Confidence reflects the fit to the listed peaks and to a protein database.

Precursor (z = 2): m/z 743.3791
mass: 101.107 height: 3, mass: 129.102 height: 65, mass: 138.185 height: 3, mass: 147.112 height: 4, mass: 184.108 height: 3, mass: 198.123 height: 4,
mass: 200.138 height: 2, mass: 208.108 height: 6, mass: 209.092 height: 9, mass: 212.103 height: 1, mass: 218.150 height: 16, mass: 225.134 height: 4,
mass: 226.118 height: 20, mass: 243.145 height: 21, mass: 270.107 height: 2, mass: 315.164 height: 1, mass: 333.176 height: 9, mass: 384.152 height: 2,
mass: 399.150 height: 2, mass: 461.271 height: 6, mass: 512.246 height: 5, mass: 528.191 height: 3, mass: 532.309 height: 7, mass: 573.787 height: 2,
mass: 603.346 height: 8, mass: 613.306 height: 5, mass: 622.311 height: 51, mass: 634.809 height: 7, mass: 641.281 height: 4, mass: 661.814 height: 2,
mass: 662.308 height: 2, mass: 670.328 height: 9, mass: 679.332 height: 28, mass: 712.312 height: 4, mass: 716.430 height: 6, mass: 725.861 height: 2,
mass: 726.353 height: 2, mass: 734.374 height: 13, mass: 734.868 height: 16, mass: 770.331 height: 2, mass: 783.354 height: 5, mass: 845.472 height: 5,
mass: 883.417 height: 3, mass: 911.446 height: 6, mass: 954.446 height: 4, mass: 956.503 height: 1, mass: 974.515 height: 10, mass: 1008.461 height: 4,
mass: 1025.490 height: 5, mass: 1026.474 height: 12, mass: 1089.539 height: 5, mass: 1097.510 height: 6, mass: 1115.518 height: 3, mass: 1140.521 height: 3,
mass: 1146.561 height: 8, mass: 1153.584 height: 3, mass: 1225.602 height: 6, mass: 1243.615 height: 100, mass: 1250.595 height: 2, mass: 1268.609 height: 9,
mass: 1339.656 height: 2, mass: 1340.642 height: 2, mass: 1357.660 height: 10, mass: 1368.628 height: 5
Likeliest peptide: KNPGDEELAAKDAK (confidence 99%)
Modifications: none
Precursor error: -2.3 ppm
From protein: Tetratricopeptide TPR_2 repeat protein (Amuc_0544, B2UP12)
Protein positions: 549-562
Protein's organism: Akkermansia muciniphila
Residues the ladder does not order: none
Explained peaks: 101.107 is a1; 129.102 is y1-H2O; 147.112 is y1; 184.108 is internal NP-CO; 200.138 is y2-H2O; 212.103 is internal NP; 218.150 is y2; 225.134 is b2-H2O; 226.118 is b2-NH3; 243.145 is b2; 270.107 is internal PGD; 315.164 is y3-H2O; 333.176 is y3; 384.152 is internal NPGD; 399.150 is internal PGDE; 461.271 is y4; 512.246 is b5; 528.191 is internal PGDEE; 532.309 is y5; 573.787 is y11^2; 603.346 is y6; 613.306 is y12-H2O^2; 622.311 is y12^2; 634.809 is b12^2; 641.281 is internal PGDEEL; 661.814 is b13-NH3^2; 670.328 is b13^2; 679.332 is y13^2; 716.430 is y7; 734.374 is parent-H2O^2; 734.868 is parent-NH3^2; 770.331 is b7; 845.472 is y8; 883.417 is b8; 954.446 is b9; 956.503 is y9-H2O; 974.515 is y9; 1008.461 is b10-NH3; 1025.490 is b10; 1089.539 is y10; 1146.561 is y11; 1153.584 is b11; 1225.602 is y12-H2O; 1243.615 is y12; 1250.595 is b12-H2O; 1268.609 is b12; 1339.656 is b13; 1340.642 is y13-NH3; 1357.660 is y13

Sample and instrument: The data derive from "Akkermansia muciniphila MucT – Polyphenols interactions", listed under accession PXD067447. In terms of species, the sample is from Akkermansia muciniphila ATCC BAA-835. Experimental condition: strain: MucT (ATCC BAA-835); material: cells; medium: basal medium; treatment: vehicle control; time: 21 h. Protein digestion was performed with trypsin. Fragmentation was carried out by HCD, with Orbitrap Exploris 480 as the instrument.